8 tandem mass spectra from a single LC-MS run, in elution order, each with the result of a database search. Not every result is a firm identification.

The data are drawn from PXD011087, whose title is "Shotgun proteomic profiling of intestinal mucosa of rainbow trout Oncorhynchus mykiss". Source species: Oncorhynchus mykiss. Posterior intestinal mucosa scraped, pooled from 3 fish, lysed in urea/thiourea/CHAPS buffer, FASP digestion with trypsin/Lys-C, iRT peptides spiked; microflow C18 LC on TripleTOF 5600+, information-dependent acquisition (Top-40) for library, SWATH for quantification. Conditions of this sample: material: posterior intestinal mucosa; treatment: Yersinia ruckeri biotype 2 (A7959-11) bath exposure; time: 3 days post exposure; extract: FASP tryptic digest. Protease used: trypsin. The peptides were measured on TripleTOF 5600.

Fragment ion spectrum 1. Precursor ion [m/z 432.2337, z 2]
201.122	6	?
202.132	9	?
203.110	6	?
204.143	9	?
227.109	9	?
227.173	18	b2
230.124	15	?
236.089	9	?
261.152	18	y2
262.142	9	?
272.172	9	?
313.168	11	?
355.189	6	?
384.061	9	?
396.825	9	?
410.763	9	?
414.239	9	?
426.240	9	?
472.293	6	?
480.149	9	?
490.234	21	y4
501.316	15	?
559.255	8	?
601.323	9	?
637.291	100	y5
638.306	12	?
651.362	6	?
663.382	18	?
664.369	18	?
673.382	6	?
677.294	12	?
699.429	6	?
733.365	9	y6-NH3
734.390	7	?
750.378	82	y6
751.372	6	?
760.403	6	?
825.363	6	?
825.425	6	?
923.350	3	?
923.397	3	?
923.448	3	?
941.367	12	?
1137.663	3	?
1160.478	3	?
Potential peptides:
  ILFNDNK 55%

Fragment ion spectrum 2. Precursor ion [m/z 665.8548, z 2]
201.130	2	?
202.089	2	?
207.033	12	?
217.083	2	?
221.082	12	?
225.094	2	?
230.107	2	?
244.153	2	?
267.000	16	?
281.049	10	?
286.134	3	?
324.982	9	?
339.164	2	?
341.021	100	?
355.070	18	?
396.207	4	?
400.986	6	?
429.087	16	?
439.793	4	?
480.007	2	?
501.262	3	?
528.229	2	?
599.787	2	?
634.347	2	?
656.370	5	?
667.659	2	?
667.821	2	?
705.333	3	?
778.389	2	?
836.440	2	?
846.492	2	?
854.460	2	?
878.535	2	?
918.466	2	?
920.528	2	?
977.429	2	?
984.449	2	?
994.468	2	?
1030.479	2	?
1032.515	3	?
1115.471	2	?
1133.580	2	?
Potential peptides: not identified

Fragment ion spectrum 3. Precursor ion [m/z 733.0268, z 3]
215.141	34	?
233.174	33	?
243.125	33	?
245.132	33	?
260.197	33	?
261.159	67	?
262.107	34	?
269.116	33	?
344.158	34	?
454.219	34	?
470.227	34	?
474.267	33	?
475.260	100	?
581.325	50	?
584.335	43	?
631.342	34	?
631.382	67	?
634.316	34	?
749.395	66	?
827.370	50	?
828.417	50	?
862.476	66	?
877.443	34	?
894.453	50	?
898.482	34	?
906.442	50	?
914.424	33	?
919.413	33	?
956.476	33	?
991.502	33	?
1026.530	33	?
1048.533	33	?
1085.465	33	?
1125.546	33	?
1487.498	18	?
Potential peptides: unassigned

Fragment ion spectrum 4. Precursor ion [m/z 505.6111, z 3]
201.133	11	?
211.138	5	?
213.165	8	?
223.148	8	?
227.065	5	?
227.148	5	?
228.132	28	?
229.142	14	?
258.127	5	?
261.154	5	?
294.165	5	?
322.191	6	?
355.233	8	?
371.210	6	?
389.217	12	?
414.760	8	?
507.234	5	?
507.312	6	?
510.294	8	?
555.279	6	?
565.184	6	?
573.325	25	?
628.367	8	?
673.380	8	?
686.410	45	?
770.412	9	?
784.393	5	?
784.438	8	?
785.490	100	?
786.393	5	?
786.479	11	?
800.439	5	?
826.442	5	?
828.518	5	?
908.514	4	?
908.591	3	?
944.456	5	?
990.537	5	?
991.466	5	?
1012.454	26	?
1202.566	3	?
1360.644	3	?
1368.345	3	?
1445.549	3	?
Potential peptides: no reliable match

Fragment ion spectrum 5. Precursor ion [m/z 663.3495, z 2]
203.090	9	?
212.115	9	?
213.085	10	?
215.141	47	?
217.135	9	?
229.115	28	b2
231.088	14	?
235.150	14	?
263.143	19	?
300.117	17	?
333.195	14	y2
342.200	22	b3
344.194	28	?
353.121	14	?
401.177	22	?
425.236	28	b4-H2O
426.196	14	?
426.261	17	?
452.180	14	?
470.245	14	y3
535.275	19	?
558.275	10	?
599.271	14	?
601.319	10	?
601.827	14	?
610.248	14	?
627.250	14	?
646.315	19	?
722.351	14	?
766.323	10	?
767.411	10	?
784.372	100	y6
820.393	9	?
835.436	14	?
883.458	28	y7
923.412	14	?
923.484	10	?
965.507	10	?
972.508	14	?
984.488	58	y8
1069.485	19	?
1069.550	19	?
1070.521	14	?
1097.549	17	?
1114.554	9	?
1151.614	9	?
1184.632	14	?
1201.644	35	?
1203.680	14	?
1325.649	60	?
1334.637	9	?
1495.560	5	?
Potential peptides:
  DLLTVGQEHWK 80%

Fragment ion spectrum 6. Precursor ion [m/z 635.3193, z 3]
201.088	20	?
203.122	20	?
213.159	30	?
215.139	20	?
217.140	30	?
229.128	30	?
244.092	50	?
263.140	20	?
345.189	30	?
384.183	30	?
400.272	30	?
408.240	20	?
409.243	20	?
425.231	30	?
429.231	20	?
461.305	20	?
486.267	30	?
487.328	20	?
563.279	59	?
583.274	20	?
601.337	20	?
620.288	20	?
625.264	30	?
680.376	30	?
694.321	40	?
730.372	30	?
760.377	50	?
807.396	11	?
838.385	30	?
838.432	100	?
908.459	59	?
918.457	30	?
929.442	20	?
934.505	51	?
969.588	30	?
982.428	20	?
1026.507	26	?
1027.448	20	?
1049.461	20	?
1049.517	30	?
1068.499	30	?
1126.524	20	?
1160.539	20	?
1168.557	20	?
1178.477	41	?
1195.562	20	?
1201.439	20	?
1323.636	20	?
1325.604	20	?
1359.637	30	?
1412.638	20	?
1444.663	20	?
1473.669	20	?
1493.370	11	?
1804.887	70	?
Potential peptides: no reliable match

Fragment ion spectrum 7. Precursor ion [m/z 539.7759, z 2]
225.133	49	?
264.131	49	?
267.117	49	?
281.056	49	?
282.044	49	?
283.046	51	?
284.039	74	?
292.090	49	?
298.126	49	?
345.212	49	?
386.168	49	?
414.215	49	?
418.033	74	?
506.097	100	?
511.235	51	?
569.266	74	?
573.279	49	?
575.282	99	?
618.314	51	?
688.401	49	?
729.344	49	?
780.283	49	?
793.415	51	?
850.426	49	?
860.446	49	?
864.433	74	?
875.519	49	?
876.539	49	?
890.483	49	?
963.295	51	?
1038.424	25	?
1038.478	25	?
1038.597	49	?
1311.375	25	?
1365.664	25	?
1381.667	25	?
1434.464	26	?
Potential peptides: unassigned

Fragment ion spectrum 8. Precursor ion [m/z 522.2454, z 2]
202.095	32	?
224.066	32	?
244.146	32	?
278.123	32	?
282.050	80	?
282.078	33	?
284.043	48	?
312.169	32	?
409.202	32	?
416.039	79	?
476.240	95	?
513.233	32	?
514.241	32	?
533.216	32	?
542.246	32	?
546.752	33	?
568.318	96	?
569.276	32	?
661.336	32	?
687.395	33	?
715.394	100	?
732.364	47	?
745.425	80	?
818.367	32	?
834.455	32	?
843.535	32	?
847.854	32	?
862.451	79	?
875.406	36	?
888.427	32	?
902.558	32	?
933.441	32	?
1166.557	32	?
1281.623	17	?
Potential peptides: no peptide assigned